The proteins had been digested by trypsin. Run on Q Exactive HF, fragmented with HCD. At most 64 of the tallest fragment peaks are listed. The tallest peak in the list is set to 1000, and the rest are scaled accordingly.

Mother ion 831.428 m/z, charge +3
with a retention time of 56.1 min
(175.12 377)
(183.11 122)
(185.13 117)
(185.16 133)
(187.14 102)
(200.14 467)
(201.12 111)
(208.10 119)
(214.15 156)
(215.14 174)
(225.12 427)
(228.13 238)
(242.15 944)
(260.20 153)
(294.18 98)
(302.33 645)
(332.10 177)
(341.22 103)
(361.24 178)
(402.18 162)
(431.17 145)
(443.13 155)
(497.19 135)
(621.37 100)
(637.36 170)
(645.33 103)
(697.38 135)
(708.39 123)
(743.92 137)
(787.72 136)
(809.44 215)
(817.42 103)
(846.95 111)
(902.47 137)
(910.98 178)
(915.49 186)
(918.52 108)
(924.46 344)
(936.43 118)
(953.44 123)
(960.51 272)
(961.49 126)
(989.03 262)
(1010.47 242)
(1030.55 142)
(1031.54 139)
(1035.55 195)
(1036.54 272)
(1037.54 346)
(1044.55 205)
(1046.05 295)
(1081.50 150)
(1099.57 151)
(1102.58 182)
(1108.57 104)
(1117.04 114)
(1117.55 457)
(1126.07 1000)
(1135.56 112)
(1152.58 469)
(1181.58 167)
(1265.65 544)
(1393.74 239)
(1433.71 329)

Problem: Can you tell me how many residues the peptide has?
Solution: Residues: 22.

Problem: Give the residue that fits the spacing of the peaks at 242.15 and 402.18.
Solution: Observed difference: 160.03. Matching residue: cysteine (C) with carbamidomethylation. Residue mass: 160.03.

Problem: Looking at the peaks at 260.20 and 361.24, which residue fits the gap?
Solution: The interval measures 101.04 and matches threonine (T), residue mass 101.05.

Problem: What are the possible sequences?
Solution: LQC[+57.0215]NGVQDALKLDIDTAFETIK, probability 0.99

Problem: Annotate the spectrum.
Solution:
y(2): 260.20
y(3): 361.24
y(5): 637.36
y(6): 708.39
y(7): 809.44
y(8): 924.46
y(9): 1037.54
y(10): 1152.58
y(11): 1265.65
y(12): 1393.74
y(12)^2+: 697.38
y(15)^2+: 846.95
y(16)^2+: 910.98
y(17)^2+: 960.51
y(18)^2+: 989.03
y(19)^2+: 1046.05
y(20)^2+: 1126.07
b(2): 242.15
b(3): 402.18
b(20)^2+: 1117.04
y(10)-17: 1135.56
y(16)-17^2+: 902.47
y(20)-17^2+: 1117.55
y(21)-17^2+: 1181.58
b(2)-17: 225.12
b(10)-18: 1081.50
a(2): 214.15
int(AL): 185.13
int(TI-28): 187.14
int(VQ-28): 200.14
int(TI): 215.14
int(VQ): 228.13
int(C[+57.0215]NG): 332.10
int(C[+57.0215]NGV): 431.17

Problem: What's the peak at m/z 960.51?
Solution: m/z 960.51 corresponds to y(17)^2+, i.e. the last 17 residues (VQDALKLDIDTAFETIK), charge 2+.

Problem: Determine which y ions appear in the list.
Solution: y2, y3, y5, y6, y7, y8, y9, y10, y11, y12, y15, y16, y17, y18, y19 and y20.

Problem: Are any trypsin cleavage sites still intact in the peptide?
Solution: 1, on the C-terminal side of K11.

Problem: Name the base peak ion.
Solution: The m/z 1126.07 peak is y(20)^2+, meaning the last 20 residues (CNGVQDALKLDIDTAFETIK), charge 2+.